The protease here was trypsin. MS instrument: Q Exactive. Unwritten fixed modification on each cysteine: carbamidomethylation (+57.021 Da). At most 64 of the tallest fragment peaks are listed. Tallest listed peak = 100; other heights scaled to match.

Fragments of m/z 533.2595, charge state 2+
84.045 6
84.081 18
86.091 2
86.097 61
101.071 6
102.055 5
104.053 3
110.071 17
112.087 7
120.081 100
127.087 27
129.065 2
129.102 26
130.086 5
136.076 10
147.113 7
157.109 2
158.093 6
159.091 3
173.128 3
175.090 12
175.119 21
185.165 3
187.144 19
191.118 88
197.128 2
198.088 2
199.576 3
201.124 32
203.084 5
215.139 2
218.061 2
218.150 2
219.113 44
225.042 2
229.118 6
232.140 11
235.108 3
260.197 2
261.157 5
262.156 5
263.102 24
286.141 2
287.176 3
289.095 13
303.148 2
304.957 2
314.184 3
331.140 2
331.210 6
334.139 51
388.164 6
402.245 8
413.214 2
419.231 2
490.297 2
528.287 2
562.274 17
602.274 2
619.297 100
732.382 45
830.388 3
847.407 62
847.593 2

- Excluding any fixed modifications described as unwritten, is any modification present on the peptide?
  Nope.

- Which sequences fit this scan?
  AFDIGCAVGR [0.99]

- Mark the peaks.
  {"175.12": "y1", "232.14": "y2", "331.21": "y3", "402.25": "y4", "562.27": "y5", "619.30": "y6", "732.38": "y7", "847.41": "y8", "219.11": "b2", "334.14": "b3", "157.11": "y1-H2O", "158.09": "y1-NH3", "314.18": "y3-NH3", "602.27": "y6-NH3", "830.39": "y8-NH3", "191.12": "a2", "201.12": "int DI-CO", "218.06": "int GC", "229.12": "int DI", "235.11": "int FD-CO", "263.10": "int FD", "286.14": "int DIG", "289.10": "int GCA", "331.14": "int IGC", "388.16": "int GCAV", "86.10": "immonium L/I", "112.09": "immonium R-NH3", "120.08": "immonium F"}

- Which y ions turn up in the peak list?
  y1, y2, y3, y4, y5, y6, y7 and y8.

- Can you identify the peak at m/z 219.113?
  Peak m/z 219.113 -> b2: the first 2 residues (AF), charge 1+.

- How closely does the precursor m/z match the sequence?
  Error in ppm: -2.7 (calculated m/z 533.2609).